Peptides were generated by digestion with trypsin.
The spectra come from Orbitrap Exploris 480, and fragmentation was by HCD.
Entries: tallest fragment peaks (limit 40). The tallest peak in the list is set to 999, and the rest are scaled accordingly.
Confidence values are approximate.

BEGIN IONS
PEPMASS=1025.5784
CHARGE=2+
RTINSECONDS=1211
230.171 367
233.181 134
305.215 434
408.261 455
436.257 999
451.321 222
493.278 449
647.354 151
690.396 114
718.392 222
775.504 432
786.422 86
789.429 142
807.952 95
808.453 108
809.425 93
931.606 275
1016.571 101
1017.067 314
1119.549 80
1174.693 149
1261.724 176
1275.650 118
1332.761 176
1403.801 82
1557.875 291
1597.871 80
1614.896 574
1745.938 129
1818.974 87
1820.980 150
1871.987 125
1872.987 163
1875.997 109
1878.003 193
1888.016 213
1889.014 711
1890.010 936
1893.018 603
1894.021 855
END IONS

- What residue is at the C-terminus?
  Lysine (K).

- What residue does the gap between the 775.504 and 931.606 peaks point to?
  Taking the difference yields 156.102, in agreement with arginine (R), residue mass 156.101.

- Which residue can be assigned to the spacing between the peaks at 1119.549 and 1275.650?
  Delta = 156.101; match: arginine (R) (residue mass 156.101).

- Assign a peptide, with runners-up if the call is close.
  [+304.2071]-MGPGAASGGERPNLK[+304.2071]
P(correct): 99%

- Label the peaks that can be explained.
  {"y1": 451.32, "y4": 775.50, "y5": 931.61, "y8": 1174.69, "y9": 1261.72, "y10": 1332.76, "y11": 1403.80, "y13": 1557.88, "y14": 1614.90, "y14(2+)": 807.95, "b1": 436.26, "b2": 493.28, "b4": 647.35, "b5": 718.39, "b6": 789.43, "b10": 1119.55, "b11": 1275.65, "y14-NH3": 1597.87, "a1": 408.26, "a5": 690.40, "precursor-H2O(2+)": 1016.57, "precursor-NH3(2+)": 1017.07, "tag ion": 305.22, "y14(2+)+i": 808.45}

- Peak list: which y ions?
  y1, y4, y5, y8, y9, y10, y11, y13 and y14.

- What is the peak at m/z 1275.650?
  The peak at m/z 1275.650 comes from b11, that is, the first 11 residues (MGPGAASGGER), charge 1+.

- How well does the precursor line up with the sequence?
  By calculation the m/z is 1025.5716, which means an error of +6.6 ppm.

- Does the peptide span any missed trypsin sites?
  No missed sites.